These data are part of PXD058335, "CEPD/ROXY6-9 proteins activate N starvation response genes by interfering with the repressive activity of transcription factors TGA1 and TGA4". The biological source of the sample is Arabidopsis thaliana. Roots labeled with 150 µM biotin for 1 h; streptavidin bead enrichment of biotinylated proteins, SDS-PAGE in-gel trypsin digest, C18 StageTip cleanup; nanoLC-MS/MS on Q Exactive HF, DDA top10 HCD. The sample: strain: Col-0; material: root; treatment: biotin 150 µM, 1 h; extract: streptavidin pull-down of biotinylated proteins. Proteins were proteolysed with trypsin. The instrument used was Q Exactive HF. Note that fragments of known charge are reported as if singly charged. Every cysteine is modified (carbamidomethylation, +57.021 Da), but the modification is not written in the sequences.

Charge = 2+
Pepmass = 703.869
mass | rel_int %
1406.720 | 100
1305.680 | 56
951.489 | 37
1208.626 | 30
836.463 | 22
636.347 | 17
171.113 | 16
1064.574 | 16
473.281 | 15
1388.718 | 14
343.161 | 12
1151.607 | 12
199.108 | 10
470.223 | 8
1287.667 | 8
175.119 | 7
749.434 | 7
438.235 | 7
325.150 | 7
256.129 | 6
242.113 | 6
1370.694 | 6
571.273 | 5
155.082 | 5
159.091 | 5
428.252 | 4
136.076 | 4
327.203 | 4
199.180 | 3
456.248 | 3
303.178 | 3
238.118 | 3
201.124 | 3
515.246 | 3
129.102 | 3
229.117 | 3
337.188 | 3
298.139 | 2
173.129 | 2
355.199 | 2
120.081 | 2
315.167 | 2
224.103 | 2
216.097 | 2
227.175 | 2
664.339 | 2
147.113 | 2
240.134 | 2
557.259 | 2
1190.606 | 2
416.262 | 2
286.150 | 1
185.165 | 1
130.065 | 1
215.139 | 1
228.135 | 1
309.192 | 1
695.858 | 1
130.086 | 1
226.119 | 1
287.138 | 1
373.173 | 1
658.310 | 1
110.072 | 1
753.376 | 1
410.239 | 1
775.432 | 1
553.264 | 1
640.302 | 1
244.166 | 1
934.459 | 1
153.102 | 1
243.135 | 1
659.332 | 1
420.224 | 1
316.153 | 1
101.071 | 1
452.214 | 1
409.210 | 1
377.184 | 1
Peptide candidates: {"TPGSIDSLYGLQR": "99%"}
Monoisotopic mass: 1405.7201 Da; Bond coverage: 12 of 12; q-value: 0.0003; Order not shown by the fragments: none
Peaks accounted for: 101.071 imm(Q), 136.076 imm(Y), 155.082 int. PG, 171.113 a2, 173.129 int. SI-CO, 175.119 y1, 199.108 b2, 201.124 int. SI, 224.103 int. PGS-H2O, 228.135 a3, 229.117 int. ID, 238.118 b3-H2O, 242.113 int. PGS, 256.129 b3, 286.150 y2-NH3, 298.139 int. SID-H2O, 303.178 y2, 315.167 a4, 316.153 int. SID, 325.150 b4-H2O, 343.161 b4, 355.199 int. PGSI, 373.173 int. GSID, 416.262 y3, 428.252 a5, 438.235 b5-H2O, 456.248 b5, 470.223 int. PGSID, 473.281 y4, 553.264 b6-H2O, 557.259 int. PGSIDS, 571.273 b6, 636.347 y5, 658.310 b7, 749.434 y6, 753.376 b8-H2O, 836.463 y7, 934.459 b9, 951.489 y8, 1064.574 y9, 1151.607 y10, 1208.626 y11, 1287.667 y12-H2O, 1305.680 y12, 1406.720 p